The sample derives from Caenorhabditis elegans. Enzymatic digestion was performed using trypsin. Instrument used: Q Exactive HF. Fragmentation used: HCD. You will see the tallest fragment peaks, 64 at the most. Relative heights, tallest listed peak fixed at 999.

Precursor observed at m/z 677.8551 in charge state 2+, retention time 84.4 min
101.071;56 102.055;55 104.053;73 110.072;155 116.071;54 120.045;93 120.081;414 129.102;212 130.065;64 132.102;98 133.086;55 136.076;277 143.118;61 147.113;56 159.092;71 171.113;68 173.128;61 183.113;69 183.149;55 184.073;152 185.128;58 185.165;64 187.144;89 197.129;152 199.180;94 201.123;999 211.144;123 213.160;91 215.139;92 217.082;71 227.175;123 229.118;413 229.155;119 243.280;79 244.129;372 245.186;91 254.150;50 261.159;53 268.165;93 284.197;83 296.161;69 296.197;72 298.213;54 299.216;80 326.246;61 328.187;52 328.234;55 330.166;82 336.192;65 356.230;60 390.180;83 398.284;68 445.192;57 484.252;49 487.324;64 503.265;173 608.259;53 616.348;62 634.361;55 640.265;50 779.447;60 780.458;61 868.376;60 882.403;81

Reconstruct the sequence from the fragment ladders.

From precursor m/z 677.8551 and charge 2+, the neutral mass comes to 1353.696 Da.

Series: y; read from: C-terminus; start: water plus a proton (19.018):
y1 132.102: +113.084 = L/I
y2 245.186: +113.084 = L/I
y 487.324: +242.138 = tentatively E + L/I, or K + N, order unknown
y 634.361: +147.037 = M(+15.99)
Last y ion to MH+: 720.34 = an unresolved gap

Beginning at a proton (1.007), read the b ions from the N-terminus:
b2 229.118: +228.111 = tentatively D + L/I, or E + V, or M + P, order unknown
b3 330.166: +101.048 = T
b4 445.192: +115.026 = D
b5 608.259: +163.067 = Y
b7 868.376: +260.117 = tentatively L/I + M(+15.99), or P + Y, order unknown
Remainder from the last b ion to MH+ minus water: 468.32 = an unresolved gap

Across the two ladders, b 608.259 to the complement of y 634.361: 113.09 = L/I

The steps fix <gap 228.111>TDYLM(ox)<gap 242.138>LL, where a mass stands for residues that they leave open. L is written for L/I.

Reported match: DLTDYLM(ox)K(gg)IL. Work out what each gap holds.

The gap of 228.111 is DL, calculated 228.111.
The gap of 242.138 is K(gg), calculated 242.138.
Peptide mass: 1353.685 Da (calculated).

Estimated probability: 90%
Identified fragments: 201.123 = a2, 229.118 = b2, 136.076 = immonium Y, 503.265 = int LM(ox)K(gg), 227.175 = y2-H2O, 132.102 = y1, 245.186 = y2, 330.166 = b3, 104.053 = immonium M, 487.324 = y3, 616.348 = y4-H2O, 868.376 = b7, 445.192 = b4, 634.361 = y4, 608.259 = b5